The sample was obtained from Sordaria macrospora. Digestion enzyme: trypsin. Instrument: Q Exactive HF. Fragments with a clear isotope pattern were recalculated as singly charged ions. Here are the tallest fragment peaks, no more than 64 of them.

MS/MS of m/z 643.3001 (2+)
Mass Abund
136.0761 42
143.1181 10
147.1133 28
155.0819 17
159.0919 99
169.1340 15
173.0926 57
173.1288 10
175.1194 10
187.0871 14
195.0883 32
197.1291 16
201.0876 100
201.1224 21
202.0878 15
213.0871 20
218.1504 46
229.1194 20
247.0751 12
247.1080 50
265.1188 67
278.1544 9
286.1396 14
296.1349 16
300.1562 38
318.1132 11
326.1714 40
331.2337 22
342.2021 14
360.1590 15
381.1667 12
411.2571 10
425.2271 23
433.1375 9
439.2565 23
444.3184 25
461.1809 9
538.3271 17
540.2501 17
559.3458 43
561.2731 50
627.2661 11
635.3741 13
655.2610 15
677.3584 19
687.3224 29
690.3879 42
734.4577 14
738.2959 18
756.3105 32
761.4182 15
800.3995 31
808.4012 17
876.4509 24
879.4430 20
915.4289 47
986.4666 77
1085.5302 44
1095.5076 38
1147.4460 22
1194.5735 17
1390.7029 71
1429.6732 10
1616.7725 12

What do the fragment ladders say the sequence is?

The uncharged mass of the precursor at m/z 643.3001 (2+) is 1284.586 Da.

y-ion series, C-terminus onward, starting at 19.018 (water plus a proton):
y1 147.1133: +128.0955 = K
y2 278.1544: +131.0411 = M
y3 425.2271: +147.0727 = F
y4 540.2501: +115.0230 = D
y5 687.3224: +147.0723 = F
y6 800.3995: +113.0771 = L/I
y7 915.4289: +115.0294 = D
y8 986.4666: +71.0377 = A
y9 1085.5302: +99.0636 = V
MH+ exceeds the last y ion by 200.06, corresponding to maybe A + E; order not shown

b series from the N-terminal end, starting value H+ (1.007):
b2 201.0876: +200.0803 = maybe A + E; order not shown
b3 300.1562: +99.0686 = V

Reading, N- to C-terminus: {200.0803}VADLFDFMK (unresolved stretches are given as masses). L is written for L/I.

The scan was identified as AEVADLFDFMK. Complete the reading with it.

200.0803 = AE (calculated 200.080)
Total: 1284.606 Da calculated, 1284.586 Da from the precursor.

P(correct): 90%
Identified fragments: 147.11 is y1 | 278.15 is y2 | 425.23 is y3 | 540.25 is y4 | 687.32 is y5 | 800.40 is y6 | 915.43 is y7 | 986.47 is y8 | 1085.53 is y9 | 201.09 is b2 | 300.16 is b3 | 173.09 is a2 | 286.14 is int VAD